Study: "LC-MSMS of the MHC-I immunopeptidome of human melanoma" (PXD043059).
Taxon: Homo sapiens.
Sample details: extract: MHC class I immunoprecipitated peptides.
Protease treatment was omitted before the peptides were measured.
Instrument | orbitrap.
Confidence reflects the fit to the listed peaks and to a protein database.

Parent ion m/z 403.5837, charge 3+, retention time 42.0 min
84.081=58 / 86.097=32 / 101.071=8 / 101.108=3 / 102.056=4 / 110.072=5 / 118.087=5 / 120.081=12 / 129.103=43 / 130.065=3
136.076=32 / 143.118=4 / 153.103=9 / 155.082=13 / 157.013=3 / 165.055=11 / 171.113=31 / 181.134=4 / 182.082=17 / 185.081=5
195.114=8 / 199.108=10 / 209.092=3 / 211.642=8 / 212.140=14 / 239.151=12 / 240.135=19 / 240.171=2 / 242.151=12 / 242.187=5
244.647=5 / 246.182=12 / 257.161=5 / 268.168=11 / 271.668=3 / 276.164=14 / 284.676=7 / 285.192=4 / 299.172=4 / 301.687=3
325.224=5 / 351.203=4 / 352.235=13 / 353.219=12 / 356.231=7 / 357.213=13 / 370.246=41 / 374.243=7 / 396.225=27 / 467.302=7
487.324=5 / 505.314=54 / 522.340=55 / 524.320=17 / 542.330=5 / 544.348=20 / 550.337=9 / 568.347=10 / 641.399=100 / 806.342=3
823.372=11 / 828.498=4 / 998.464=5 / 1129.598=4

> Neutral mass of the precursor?
Take the m/z, subtract 1.00728, multiply what remains by 3, and you get 1207.729 Da.

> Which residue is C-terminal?
Valine [V].

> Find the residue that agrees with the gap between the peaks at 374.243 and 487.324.
Subtraction gives 113.081, which matches the residue mass of leucine or isoleucine (L/I) (113.084).

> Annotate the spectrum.
m/z 641.399: y6+
m/z 84.081: Imm-K-NH3
m/z 370.246: b3+
m/z 86.097: Imm-L/I
m/z 396.225: PGIQ internal
m/z 544.348: y5+
m/z 524.320: PGIQK internal
m/z 276.164: b5-NH3++
m/z 352.235: b3-H2O+
m/z 357.213: y3-NH3+
m/z 246.182: y2+
m/z 353.219: b3-NH3+
m/z 268.168: PGI internal
m/z 568.347: b5+
m/z 550.337: b5-H2O+
m/z 101.071: Imm-Q
m/z 356.231: y3-H2O+
m/z 284.676: b5++
m/z 374.243: y3+
m/z 467.302: b4+
m/z 242.187: b2+
m/z 118.087: y1+
m/z 487.324: y4+
m/z 299.172: GIQ internal
m/z 101.108: a1+

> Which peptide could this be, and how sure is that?
KLQPTPGIQKV
Conf.: 0.99
Other candidates: none